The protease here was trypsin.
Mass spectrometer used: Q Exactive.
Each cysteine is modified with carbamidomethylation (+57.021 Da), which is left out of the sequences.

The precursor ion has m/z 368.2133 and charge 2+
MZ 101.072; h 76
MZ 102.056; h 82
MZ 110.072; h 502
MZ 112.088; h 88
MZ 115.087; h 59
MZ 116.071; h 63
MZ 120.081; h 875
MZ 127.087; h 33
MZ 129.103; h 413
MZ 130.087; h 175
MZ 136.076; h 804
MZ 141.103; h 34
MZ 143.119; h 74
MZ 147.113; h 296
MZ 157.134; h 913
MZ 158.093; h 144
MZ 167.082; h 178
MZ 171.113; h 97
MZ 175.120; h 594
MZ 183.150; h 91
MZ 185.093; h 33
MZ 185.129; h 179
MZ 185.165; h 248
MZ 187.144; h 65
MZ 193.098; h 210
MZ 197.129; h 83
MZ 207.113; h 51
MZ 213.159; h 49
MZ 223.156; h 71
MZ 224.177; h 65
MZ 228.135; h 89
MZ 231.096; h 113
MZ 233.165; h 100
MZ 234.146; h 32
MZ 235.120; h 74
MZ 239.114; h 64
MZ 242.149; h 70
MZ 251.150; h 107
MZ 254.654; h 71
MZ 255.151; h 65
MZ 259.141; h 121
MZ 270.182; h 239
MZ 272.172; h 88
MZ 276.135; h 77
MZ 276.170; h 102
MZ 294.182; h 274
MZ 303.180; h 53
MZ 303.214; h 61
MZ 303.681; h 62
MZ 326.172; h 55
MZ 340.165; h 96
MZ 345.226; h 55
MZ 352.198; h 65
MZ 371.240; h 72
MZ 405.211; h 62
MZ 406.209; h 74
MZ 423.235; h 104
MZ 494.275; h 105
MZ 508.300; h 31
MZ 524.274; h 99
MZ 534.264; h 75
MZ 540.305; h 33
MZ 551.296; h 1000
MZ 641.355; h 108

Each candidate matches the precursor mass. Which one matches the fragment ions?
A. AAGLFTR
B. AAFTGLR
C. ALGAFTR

C - ALGAFTR.

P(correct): 0.90
Fragment ions:
112.09: immonium R-NH3
120.08: immonium F
143.12: internal LG-CO
157.13: a2
158.09: y1-NH3
171.11: internal LG
175.12: y1
185.13: b2
242.15: b3
259.14: y2-NH3
276.14: internal GAF
276.17: y2
406.21: y3-NH3
423.24: y3
494.28: y4
534.26: y5-NH3
551.30: y5